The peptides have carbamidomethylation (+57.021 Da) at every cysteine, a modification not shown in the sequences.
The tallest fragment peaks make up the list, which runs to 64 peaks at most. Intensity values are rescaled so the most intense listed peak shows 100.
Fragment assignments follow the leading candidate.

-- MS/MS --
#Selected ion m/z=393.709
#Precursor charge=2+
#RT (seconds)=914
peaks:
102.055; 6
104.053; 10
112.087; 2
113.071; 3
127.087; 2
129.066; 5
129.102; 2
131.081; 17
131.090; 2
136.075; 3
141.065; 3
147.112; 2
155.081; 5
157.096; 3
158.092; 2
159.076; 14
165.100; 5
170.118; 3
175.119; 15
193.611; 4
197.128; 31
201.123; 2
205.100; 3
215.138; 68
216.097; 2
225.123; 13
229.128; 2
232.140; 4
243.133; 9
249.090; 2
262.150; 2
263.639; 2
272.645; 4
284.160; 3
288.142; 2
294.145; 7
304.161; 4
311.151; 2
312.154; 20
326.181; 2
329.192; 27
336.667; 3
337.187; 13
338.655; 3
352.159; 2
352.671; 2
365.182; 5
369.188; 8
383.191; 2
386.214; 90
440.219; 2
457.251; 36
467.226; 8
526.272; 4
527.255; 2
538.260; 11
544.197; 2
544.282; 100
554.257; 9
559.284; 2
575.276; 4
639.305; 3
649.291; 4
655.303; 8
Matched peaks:
y1	175.119
y2	232.140
y3	329.192
y4	386.214
y4 2+	193.611
y5	457.251
y5 2+	229.128
y6	544.282
y6 2+	272.645
b2	243.133
y1-NH3	158.092
y4-NH3	369.188
y6-H2O	526.272
y6-NH3	527.255
y6-H2O 2+	263.639
b2-H2O	225.123
b3-H2O	312.154
b4-H2O	383.191
a1	102.055
a2	215.138
int. GP-CO	127.087
int. AG	129.066
int. SA-CO	131.081
int. SA-H2O	141.065
int. GP	155.081
int. SA	159.076
int. LS	201.123
int. SAG	216.097
imm(R-NH3)	112.087
Proposed peptide: ELSAGPGR, probability 0.99
Monoisotopic mass: 785.4032 Da; Bond coverage: 6 of 7; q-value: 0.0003; Protein: RRM domain-containing protein (AXG93_3617s1200, A0A176WDB5); Position in protein: 185-192; Taxon: Marchantia polymorpha; Stretches of unproven order: E1-L2

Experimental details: The sample analysed here came from Marchantia polymorpha. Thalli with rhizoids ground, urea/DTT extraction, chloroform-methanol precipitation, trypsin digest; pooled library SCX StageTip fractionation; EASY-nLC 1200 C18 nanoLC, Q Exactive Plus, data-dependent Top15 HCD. The digesting enzyme was trypsin. Note that the data were acquired on Q Exactive Plus with HCD fragmentation.